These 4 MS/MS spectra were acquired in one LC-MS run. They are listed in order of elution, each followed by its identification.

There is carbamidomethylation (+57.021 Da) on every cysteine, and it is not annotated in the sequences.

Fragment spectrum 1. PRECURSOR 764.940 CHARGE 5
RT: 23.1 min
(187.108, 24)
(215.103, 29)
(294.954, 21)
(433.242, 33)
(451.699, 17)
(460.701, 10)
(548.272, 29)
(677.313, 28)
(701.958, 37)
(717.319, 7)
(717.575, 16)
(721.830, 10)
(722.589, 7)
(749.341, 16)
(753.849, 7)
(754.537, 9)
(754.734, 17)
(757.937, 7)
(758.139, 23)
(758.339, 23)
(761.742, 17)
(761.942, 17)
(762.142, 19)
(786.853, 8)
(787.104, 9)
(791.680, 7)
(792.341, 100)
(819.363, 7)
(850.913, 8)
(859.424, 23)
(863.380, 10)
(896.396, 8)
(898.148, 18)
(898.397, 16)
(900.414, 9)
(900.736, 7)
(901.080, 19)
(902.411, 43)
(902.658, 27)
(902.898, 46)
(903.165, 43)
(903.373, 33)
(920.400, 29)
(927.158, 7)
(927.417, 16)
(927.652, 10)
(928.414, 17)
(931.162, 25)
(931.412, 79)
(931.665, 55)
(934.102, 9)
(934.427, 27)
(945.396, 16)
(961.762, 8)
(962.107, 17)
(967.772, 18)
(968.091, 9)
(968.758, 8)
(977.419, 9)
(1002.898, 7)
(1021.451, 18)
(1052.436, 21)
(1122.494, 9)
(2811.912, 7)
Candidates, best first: {"VDGEDEEGKEDGREEGKEDPEKGALTTQDEN(+0.98)GQTK": "90%"}
Mods: deamidation on N31
Backbone bonds with an ion: 9 of 34
Species: Homo sapiens
Measured neutral mass: 3819.664 Da
Stretches of unproven order: V1-D2, G3-D19, P20-L25, G32-K35
Annotation: {"433.242": "y4", "548.272": "y5 +N(+0.98)", "677.313": "y6 +E", "792.341": "y7 +D", "920.400": "y8 +Q", "460.701": "y8++", "1021.451": "y9 +T", "1122.494": "y10 +T", "859.424": "y16++", "215.103": "b2 +VD", "1052.436": "b19++", "701.958": "b19+++", "900.414": "b25+++", "934.102": "b26+++ +T", "967.772": "b27+++ +T", "903.373": "y8-NH3", "451.699": "y8-H2O++", "850.913": "y16-NH3++", "187.108": "a2"}

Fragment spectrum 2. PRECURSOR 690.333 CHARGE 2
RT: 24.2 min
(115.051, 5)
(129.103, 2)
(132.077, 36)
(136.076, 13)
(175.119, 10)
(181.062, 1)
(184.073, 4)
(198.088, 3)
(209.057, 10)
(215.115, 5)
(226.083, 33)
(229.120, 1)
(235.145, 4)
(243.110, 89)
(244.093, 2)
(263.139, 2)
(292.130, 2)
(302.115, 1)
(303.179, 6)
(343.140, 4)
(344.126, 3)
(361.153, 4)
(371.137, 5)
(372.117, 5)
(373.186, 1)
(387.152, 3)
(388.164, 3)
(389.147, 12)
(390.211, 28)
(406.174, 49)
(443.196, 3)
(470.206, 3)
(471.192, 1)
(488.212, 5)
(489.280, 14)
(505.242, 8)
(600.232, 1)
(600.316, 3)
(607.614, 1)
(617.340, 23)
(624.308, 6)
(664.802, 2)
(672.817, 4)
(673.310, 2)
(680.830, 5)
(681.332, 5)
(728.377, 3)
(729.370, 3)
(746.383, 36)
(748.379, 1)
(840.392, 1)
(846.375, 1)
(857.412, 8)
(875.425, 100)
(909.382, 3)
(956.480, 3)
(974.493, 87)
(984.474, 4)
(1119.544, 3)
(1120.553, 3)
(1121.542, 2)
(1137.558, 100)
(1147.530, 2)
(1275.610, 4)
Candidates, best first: {"NQYVEEQVSQR": "99%"}
Mods: none
Backbone bonds with an ion: 9 of 10
Species: Homo sapiens
Measured neutral mass: 1378.651 Da
Stretches of unproven order: N1-Q2
Annotation: {"175.119": "y1 +R", "303.179": "y2 +Q", "390.211": "y3 +S", "489.280": "y4 +V", "617.340": "y5 +Q", "746.383": "y6 +E", "875.425": "y7 +E", "974.493": "y8 +V", "1137.558": "y9 +Y", "243.110": "b2 +NQ", "406.174": "b3 +Y", "505.242": "b4 +V", "373.186": "y3-NH3", "600.316": "y5-NH3", "728.377": "y6-H2O", "857.412": "y7-H2O", "956.480": "y8-H2O", "1119.544": "y9-H2O", "624.308": "y10-H2O++", "226.083": "b2-NH3", "388.164": "b3-H2O", "389.147": "b3-NH3", "488.212": "b4-NH3", "215.115": "a2", "681.332": "precursor-H2O++", "229.120": "int(VE)", "235.145": "int(YV-CO)", "263.139": "int(YV)", "292.130": "int(QY)", "387.152": "int(EEQ)", "136.076": "immonium Y", "1120.553": "y9-H2O isotope"}

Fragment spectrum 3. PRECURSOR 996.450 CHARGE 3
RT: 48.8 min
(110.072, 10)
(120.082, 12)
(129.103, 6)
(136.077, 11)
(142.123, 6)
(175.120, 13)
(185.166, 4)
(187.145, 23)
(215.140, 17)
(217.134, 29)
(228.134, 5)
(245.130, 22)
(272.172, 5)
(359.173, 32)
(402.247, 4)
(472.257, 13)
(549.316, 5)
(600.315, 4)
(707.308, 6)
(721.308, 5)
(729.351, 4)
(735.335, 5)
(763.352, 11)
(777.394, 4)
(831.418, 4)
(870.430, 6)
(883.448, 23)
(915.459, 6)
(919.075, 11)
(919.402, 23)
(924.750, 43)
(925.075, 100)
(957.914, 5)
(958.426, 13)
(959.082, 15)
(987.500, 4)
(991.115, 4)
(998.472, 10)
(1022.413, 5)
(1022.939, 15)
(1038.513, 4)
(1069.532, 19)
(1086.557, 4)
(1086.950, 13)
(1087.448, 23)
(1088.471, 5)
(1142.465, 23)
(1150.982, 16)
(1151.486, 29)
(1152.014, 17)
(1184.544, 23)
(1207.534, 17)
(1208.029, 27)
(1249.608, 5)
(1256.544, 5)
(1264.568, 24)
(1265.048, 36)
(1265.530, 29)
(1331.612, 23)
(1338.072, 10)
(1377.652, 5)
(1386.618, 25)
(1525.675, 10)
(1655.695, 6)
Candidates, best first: {"ITPFNLQEEMEEGHFDADGNYFLNR selected as M+1": "85%"}
Mods: none
Backbone bonds with an ion: 17 of 24
Species: Homo sapiens
Measured neutral mass: 2986.328 Da (M+1 peak)
Stretches of unproven order: M10-E12, G13-H14, D16-A17, G19-Y21, L23-N24
Annotation: {"175.120": "y1 +R", "402.247": "y3 +LN", "549.316": "y4 +F", "883.448": "y7 +GNY", "998.472": "y8 +D", "1184.544": "y10 +DA", "1331.612": "y11 +F", "1525.675": "y13 +GH", "763.352": "y13++", "957.914": "y16++ +MEE", "1022.413": "y17++ +E", "1086.950": "y18++ +E", "1150.982": "y19++ +Q", "1207.534": "y20++ +L", "1264.568": "y21++ +N", "1338.072": "y22++ +F", "1386.618": "y23++ +P", "958.426": "y24+++ +T", "215.140": "b2 +IT", "1142.465": "y19-NH3++", "187.145": "a2", "359.173": "int(PFN)", "472.257": "int(PFNL)", "600.315": "int(PFNLQ)", "110.072": "immonium H", "120.082": "immonium F", "136.077": "immonium Y", "1087.448": "y18++ isotope", "1151.486": "y19++ isotope", "1208.029": "y20++ isotope"}

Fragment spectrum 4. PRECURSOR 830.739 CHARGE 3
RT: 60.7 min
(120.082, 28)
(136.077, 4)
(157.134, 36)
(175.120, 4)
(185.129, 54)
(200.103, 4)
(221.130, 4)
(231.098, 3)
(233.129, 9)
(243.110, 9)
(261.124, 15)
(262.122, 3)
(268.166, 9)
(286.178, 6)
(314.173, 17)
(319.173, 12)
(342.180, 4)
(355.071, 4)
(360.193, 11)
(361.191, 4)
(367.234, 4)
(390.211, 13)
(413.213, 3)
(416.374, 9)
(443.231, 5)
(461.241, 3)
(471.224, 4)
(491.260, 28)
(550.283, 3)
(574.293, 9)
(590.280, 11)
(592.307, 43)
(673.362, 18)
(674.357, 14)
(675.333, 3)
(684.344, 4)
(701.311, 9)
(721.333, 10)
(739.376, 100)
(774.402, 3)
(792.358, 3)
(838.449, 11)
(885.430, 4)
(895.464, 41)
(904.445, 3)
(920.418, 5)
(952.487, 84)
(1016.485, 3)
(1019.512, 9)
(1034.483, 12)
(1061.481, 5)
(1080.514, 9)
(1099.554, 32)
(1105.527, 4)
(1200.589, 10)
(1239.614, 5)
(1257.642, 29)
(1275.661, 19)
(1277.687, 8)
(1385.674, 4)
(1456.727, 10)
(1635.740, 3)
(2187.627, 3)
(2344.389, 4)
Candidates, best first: {"ALEPYVTEMAQGTFGGVFTTAGSR": "99%"}
Mods: none
Backbone bonds with an ion: 19 of 23
Species: Homo sapiens
Measured neutral mass: 2489.195 Da
Stretches of unproven order: A1-L2, P4-Y5, E8-M9, G22-S23
Annotation: {"175.120": "y1 +R", "319.173": "y3 +GS", "390.211": "y4 +A", "491.260": "y5 +T", "592.307": "y6 +T", "739.376": "y7 +F", "838.449": "y8 +V", "895.464": "y9 +G", "952.487": "y10 +G", "1099.554": "y11 +F", "550.283": "y11++", "1200.589": "y12 +T", "1257.642": "y13 +G", "1385.674": "y14 +Q", "1456.727": "y15 +A", "185.129": "b2 +AL", "314.173": "b3 +E", "574.293": "b5 +PY", "673.362": "b6 +V", "774.402": "b7 +T", "1034.483": "b9 +EM", "1105.527": "b10 +A", "361.191": "y7-H2O++", "1239.614": "y13-H2O", "684.344": "y14-H2O++", "1080.514": "y21-NH3++", "885.430": "b8-H2O", "1016.485": "b9-H2O", "1635.740": "b16-NH3", "157.134": "a2", "286.178": "a3", "200.103": "int(AQ)", "231.098": "int(TE)", "233.129": "int(PY-CO)", "261.124": "int(PY)", "262.122": "int(FGG)", "360.193": "int(PYV)", "461.241": "int(PYVT)", "590.280": "int(PYVTE)", "120.082": "immonium F", "136.077": "immonium Y"}

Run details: The sample originates from Homo sapiens. The proteins had been digested by trypsin. Precursor fragmentation: HCD.